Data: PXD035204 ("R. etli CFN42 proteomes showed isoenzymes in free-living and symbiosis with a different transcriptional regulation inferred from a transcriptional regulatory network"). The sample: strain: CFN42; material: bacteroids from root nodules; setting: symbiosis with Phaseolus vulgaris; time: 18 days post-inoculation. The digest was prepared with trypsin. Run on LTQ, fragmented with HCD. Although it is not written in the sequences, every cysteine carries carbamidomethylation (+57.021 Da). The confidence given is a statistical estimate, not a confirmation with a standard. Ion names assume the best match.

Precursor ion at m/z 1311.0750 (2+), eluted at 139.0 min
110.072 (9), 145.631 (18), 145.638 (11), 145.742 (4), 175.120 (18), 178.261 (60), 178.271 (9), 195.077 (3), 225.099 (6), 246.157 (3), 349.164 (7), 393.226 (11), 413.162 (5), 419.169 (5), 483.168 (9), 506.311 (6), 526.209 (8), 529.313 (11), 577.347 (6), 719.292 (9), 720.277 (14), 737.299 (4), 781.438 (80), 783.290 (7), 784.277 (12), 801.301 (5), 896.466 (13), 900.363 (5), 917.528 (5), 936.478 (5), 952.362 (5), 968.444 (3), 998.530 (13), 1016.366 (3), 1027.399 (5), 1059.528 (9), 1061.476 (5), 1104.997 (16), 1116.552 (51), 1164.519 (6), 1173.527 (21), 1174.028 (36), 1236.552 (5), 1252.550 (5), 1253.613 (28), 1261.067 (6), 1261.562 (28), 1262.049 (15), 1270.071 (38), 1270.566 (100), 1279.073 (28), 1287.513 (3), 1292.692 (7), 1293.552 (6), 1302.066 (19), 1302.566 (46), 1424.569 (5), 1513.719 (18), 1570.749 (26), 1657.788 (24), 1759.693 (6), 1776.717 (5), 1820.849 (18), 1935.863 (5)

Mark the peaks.
175.120  y1 +R
246.157  y2 +A
393.226  y3 +F
506.311  y4 +I
577.347  y5 +A
781.438  y7 +GF
896.466  y8 +D
1059.528  y9 +Y
1116.552  y10 +G
1253.613  y11 +H
1513.719  y13 +PY
1570.749  y14 +G
1657.788  y15 +S
1820.849  y16 +Y
1935.863  y17 +D
968.444  y17^2+
1061.476  y18^2+ +W
1104.997  y19^2+ +S
1173.527  y20^2+ +H
413.162  b3 +QM(+15.99)H
801.301  b6 +SWD
1164.519  y20-H2O^2+
349.164  b3-CH4SO
483.168  b4-NH3
737.299  b6-CH4SO
783.290  b6-H2O
784.277  b6-NH3
900.363  b7-CH4SO
1776.717  b15-CH4SO
1279.073  precursor-CH4SO^2+
1302.066  precursor-H2O^2+
1302.566  precursor-NH3^2+
225.099  int. HS
526.209  int. HSWD
110.072  imm(H)
1174.028  y20^2+ M+1

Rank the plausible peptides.
- QM(+15.99)HSWDYSGPYHGYDGFAIFAR: firm

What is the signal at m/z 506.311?
m/z 506.311 is identified as y4, representing the last 4 residues (IFAR), charge 1+.

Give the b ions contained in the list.
b3 and b6.

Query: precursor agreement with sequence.
Error in ppm: +4.7 (calculated m/z 1311.0688).

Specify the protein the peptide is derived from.
Nitrogenase protein alpha chain (RHE_PD00201, Q8KIN7), residues 448 to 469 (other genes whose proteins hold it: 1).